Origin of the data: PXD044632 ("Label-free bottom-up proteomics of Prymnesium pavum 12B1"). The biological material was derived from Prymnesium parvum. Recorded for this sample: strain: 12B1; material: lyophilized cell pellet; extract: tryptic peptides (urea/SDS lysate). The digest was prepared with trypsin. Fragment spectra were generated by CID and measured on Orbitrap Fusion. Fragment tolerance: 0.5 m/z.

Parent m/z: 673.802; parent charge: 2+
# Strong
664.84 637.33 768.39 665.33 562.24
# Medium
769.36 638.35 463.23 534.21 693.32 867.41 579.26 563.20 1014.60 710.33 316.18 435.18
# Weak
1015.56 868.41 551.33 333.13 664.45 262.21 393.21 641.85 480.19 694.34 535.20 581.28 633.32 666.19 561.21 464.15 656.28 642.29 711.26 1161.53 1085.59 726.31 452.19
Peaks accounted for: 262.21 y2, 393.21 y3, 637.33 y5, 768.39 y6, 867.41 y7, 1014.60 y8, 1161.53 y9, 581.28 y9^2+, 333.13 b3, 480.19 b4, 579.26 b5, 710.33 b6, 1085.59 b9, 316.18 b3-NH3, 463.23 b4-NH3, 561.21 b5-H2O, 562.24 b5-NH3, 693.32 b6-NH3, 452.19 a4, 551.33 a5, 664.84 p-H2O^2+, 464.15 b4-NH3 isotope, 563.20 b5-NH3 isotope, 638.35 y5 isotope, 694.34 b6-NH3 isotope, 711.26 b6 isotope, 769.36 y6 isotope, 868.41 y7 isotope, 1015.56 y8 isotope
Candidate: QGM[+15.9949]FVMPFMSR 99%
Molecular formula: C59H91N15O15S3
Calculated monoisotopic mass: 1345.5981 Da
Explained intensity: 81%
Backbone bonds with an ion: 7 of 10
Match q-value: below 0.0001
Protein: Photosystem II CP47 reaction center protein (psbB, Q2WEE6)
Organism: Prymnesium parvum